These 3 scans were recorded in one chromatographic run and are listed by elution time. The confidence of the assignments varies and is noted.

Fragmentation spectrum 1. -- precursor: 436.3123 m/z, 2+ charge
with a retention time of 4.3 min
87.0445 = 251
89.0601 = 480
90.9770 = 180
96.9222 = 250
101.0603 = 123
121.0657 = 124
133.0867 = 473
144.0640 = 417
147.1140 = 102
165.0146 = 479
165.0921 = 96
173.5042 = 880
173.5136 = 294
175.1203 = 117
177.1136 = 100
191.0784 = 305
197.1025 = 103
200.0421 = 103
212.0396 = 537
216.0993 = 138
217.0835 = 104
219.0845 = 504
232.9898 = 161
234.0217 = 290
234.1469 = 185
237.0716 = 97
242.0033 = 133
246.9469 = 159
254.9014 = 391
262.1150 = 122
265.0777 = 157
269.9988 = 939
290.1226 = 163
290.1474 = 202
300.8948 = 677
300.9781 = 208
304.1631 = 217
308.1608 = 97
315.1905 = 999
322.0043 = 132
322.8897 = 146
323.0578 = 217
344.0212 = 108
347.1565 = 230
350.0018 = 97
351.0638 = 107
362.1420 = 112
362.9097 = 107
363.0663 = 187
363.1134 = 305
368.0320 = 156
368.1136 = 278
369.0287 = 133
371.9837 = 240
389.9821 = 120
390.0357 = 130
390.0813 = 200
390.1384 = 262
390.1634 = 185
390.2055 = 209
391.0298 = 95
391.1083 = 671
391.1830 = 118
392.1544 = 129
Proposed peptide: not identified

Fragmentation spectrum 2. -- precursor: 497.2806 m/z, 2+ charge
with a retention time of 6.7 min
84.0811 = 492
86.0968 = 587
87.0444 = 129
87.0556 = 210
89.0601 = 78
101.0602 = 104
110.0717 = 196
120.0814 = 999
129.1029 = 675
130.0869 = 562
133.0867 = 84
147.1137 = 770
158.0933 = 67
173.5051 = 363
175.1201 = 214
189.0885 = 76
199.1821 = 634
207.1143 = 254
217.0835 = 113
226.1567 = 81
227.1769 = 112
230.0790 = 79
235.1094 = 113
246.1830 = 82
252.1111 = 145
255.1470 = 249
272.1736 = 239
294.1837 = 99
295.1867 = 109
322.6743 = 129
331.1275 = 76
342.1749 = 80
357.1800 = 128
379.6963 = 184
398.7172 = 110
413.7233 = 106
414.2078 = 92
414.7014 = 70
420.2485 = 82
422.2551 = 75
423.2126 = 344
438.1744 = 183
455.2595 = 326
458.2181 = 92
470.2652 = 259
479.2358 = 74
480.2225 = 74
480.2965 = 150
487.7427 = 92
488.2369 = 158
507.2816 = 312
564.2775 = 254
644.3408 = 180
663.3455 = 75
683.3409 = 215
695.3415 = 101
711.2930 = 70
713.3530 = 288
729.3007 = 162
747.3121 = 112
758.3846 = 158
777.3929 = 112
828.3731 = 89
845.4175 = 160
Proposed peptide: unknown

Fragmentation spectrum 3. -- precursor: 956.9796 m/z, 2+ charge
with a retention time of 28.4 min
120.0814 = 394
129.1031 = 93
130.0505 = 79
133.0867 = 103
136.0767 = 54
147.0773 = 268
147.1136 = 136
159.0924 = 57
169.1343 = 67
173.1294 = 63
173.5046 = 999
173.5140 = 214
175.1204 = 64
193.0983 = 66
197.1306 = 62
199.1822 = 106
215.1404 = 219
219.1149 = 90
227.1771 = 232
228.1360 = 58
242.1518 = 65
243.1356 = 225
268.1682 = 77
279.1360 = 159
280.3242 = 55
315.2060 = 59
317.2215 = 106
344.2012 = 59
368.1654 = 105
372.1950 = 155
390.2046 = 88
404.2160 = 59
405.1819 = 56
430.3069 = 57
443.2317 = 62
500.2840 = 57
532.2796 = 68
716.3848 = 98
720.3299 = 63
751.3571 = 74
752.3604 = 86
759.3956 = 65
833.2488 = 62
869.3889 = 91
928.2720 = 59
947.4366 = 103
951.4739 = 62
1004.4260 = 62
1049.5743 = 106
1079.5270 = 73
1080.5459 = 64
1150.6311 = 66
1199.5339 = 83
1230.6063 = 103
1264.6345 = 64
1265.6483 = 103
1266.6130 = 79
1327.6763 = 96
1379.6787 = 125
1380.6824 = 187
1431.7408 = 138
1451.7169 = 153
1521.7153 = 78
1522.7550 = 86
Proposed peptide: no confident match

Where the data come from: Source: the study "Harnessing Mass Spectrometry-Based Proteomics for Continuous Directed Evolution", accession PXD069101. Taxonomy: Saccharomyces cerevisiae. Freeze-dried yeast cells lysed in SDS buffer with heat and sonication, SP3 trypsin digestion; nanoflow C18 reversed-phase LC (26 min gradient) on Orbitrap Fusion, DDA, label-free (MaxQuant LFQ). The digestion used trypsin. Spectra were acquired by HCD fragmentation.